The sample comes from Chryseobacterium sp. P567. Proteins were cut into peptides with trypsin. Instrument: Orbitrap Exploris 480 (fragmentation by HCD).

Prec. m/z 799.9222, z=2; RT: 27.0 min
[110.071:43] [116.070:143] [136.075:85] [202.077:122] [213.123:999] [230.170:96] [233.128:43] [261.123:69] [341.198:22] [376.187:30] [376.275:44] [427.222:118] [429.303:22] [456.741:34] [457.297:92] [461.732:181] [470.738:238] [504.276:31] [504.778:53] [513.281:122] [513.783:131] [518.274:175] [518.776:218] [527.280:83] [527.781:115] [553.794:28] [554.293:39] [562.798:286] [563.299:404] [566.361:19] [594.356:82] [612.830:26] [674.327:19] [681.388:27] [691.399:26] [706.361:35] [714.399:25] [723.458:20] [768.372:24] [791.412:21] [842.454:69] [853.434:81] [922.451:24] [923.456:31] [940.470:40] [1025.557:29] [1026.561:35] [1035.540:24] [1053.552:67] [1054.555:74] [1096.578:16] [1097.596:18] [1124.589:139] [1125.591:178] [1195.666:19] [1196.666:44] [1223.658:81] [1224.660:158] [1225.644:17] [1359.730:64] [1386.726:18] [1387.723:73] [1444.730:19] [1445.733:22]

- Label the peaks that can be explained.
  - 116.070: y1 +P
- 213.123: y2 +P
- 376.187: y3 +Y
- 457.297: b3 +[+229.1629]-AGV
- 594.356: b4 +H
- 681.388: b5 +S
- 853.434: b7 +GD
- 427.222: b7++
- 940.470: b8 +S
- 470.738: b8++
- 1053.552: b9 +I
- 527.280: b9++
- 1124.589: b10 +A
- 562.798: b10++
- 1223.658: b11 +V
- 1386.726: b12 +Y
- 922.451: b8-H2O
- 461.732: b8-H2O++
- 1035.540: b9-H2O
- 518.274: b9-H2O++
- 553.794: b10-H2O++
- 429.303: a3
- 566.361: a4
- 1025.557: a9
- 1195.666: a11
- 791.412: prec-NH3++
- 233.128: int(YP-CO)
- 261.123: int(YP)
- 110.071: imm(H)
- 136.075: imm(Y)
- 230.170: whole tag
- 518.776: b9-H2O++ 13C
- 1026.561: a9 13C
- 1054.555: b9 13C
- 1125.591: b10 13C

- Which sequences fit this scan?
  [+229.1629]-AGVHSGDSIAVYPP
ID confidence: very strong

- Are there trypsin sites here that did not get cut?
  No site was missed.

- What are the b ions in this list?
  b3, b4, b5, b7, b8, b9, b10, b11 and b12.